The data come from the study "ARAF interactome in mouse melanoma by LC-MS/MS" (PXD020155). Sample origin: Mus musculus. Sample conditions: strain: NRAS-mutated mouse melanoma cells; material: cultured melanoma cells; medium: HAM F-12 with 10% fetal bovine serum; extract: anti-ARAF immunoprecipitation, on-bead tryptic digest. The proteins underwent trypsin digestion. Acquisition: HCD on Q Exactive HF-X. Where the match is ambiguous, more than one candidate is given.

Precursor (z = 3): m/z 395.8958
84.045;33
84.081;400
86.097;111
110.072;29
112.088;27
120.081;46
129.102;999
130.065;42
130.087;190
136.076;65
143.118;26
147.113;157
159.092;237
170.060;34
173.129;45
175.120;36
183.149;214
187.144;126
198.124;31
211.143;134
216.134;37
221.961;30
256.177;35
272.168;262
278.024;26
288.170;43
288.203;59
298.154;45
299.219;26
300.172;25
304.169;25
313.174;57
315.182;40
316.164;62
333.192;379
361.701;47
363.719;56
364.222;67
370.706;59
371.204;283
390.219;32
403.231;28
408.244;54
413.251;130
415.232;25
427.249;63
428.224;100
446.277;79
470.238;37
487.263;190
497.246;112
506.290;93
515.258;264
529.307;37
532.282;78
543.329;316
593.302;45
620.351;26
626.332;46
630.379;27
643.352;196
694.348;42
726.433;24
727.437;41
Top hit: RVDGSKPIWK 99%
Mass error: -0.9 ppm
Share of listed intensity explained: 80%
Source protein: FMR1-interacting protein NUFIP2 (Nufip2, Q5F2E7)
Protein's organism: Mus musculus
Order not shown by the fragments: R1-V2
Ion assignments:
  84.081 imm(K-NH3)
  86.097 imm(L/I)
  112.088 imm(R-NH3)
  120.081 b2-NH3(2+)
  129.102 y1-H2O
  130.087 y1-NH3
  147.113 y1
  159.092 imm(W)
  183.149 int(PI-CO)
  198.124 int(SK-H2O)
  211.143 int(PI)
  216.134 int(SK)
  256.177 b2
  272.168 y4(2+)
  300.172 int(IW)
  313.174 b6-H2O(2+)
  315.182 y2-H2O
  316.164 y2-NH3
  333.192 y2
  361.701 b7-H2O(2+)
  370.706 b7(2+)
  371.204 b3
  390.219 parent-NH3(3+)
  408.244 y7(2+)
  427.249 b8(2+)
  428.224 b4
  446.277 y3
  487.263 a5
  497.246 b5-H2O
  506.290 y9-H2O(2+)
  515.258 b5
  543.329 y4
  626.332 b6-NH3
  643.352 b6